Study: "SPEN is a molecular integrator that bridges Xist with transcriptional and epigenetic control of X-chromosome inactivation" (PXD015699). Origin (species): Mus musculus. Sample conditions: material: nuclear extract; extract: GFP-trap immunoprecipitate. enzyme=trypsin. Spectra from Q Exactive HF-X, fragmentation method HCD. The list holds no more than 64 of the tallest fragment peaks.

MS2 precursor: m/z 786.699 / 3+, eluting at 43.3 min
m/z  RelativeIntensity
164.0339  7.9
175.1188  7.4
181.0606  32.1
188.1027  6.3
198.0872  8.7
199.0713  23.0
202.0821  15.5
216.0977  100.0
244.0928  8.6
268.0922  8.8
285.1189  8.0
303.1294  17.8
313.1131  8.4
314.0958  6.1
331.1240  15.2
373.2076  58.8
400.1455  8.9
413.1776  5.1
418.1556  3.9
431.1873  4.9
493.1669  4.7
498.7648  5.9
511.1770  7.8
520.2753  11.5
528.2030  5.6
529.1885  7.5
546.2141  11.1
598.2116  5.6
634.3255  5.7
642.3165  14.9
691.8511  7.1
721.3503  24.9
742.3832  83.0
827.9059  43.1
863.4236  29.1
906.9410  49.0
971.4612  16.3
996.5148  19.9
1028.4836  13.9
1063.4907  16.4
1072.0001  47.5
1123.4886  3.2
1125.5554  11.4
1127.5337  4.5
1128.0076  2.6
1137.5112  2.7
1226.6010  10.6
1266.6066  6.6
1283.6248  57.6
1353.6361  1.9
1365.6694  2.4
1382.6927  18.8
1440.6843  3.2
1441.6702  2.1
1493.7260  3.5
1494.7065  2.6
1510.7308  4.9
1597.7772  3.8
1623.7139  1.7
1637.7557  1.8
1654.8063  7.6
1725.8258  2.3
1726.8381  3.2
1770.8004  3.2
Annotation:
216.0977: b2+
373.2076: y3+
1283.6248: y11+
906.9410: y17++
1072.0001: y20++
827.9059: y15++
863.4236: y16++
721.3503: y6+
199.0713: b2-NH3+
996.5148: y8+
1382.6927: y12+
303.1294: b3+
1063.4907: y20-NH3++
971.4612: y18++
202.0821: int. SN
331.1240: int. SNE
642.3165: y11++
1028.4836: y19++
520.2753: y4+
1125.5554: y9+
546.2141: b5+
1226.6010: y10+
400.1455: b4-NH3+
198.0872: b2-H2O+
244.0928: int. NE
313.1131: int. SNE-H2O
285.1189: b3-H2O+
1654.8063: y15+
529.1885: b5-NH3+
691.8511: y12++
1266.6066: y11-NH3+
188.1027: a2+
498.7648: y8++
528.2030: b5-H2O+
418.1556: int. SNES
1597.7772: y14+
1493.7260: y13-NH3+
1365.6694: y12-NH3+
Candidate: SQSNESAGSQVGTEFKSNFPEK (confidence 0.99)
Chemical formula: C99H152N28O39
Monoisotopic mass: 2357.0771 Da
Backbone bonds with an ion: 15 of 21
Taxon: Mus musculus
Measured neutral mass: 2357.075 Da